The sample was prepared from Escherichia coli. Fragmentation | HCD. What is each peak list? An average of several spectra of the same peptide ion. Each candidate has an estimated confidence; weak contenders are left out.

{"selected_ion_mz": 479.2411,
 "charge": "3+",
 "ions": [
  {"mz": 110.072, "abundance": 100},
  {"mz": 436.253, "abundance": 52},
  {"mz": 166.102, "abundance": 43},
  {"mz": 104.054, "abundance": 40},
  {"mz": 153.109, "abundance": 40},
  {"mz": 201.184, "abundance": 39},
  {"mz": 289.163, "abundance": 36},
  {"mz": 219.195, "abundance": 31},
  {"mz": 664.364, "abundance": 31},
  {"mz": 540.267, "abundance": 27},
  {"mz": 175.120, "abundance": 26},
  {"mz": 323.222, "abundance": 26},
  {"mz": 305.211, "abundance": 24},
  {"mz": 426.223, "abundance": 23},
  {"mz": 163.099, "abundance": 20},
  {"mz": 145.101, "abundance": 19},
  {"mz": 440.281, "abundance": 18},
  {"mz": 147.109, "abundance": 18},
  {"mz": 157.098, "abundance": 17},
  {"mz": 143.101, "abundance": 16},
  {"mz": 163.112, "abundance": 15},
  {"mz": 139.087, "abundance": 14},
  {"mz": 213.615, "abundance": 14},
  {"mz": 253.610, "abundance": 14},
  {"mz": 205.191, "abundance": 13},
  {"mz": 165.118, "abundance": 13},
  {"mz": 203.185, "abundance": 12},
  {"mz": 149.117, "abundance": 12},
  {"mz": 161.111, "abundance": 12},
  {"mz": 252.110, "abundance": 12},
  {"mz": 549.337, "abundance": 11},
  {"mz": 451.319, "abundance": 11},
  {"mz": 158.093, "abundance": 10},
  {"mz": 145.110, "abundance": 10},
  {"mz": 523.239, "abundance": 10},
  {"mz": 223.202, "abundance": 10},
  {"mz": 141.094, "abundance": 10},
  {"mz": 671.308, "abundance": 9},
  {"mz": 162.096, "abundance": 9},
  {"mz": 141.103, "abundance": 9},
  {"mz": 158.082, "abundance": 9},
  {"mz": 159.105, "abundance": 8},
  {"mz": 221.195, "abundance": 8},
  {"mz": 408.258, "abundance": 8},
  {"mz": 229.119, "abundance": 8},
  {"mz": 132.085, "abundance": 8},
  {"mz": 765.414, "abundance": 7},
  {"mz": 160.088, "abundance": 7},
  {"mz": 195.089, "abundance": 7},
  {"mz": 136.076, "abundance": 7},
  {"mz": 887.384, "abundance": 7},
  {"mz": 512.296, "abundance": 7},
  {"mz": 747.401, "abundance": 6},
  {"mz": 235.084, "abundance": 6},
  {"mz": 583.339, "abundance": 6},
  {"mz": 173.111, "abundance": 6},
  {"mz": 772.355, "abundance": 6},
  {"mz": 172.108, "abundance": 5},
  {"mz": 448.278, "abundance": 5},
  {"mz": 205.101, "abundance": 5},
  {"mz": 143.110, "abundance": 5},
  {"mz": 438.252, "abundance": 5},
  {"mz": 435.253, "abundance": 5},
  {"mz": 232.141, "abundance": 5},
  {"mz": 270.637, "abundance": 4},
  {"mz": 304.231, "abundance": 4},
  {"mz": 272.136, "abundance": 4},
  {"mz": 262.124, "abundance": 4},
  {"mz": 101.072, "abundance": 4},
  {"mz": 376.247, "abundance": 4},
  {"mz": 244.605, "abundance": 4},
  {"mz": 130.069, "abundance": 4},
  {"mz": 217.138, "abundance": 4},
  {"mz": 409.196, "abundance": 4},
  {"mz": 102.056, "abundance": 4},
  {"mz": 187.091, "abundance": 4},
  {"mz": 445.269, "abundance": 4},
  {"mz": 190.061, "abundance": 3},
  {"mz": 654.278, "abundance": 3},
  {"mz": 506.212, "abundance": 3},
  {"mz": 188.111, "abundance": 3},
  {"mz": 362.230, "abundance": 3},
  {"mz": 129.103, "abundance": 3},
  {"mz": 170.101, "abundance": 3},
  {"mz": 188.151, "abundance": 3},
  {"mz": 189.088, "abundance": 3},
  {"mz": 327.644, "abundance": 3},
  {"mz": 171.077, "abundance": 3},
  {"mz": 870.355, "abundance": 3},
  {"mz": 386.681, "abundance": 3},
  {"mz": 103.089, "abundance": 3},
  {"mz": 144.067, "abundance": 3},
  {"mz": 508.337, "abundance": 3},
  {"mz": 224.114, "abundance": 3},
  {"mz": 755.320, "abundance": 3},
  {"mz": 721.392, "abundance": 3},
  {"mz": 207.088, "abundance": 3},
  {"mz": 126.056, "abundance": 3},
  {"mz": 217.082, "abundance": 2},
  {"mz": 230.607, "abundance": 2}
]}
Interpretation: [+304.2054]-MLDTMNHGGR
ID confidence: firm
PTMs: an iTRAQ 8-plex tag on the N-terminus
Formula: C51[13C]7H98N19[15N]O18S2
Protein match: L-threonine 3-dehydrogenase (tdh, P07913)
Location: 249-258
Organism: Escherichia coli
Peak annotations: imm. M = 104.054; imm. H = 110.072; y1-NH3 = 158.093; y1 = 175.120; int DT-CO = 189.088; int HG = 195.089; y4-NH3 2+ = 205.101; y4 2+ = 213.615; int DT = 217.082; int NH-CO = 224.114; int LD = 229.119; y2 = 232.141; int NH = 252.110; y5-NH3 2+ = 262.124; y5 2+ = 270.637; y3-NH3 = 272.136; y3 = 289.163; whole tag = 305.211; y6-NH3 2+ = 327.644; y7 2+ = 386.681; a1 = 408.258; y4-NH3 = 409.196; y4 = 426.223; b1 = 436.253; y5-NH3 = 523.239; y5 = 540.267; b2 = 549.337; y6-NH3 = 654.278; b3 = 664.364; y6 = 671.308; b4-H2O = 747.401; b4 = 765.414; y7 = 772.355; y8-NH3 = 870.355; y8 = 887.384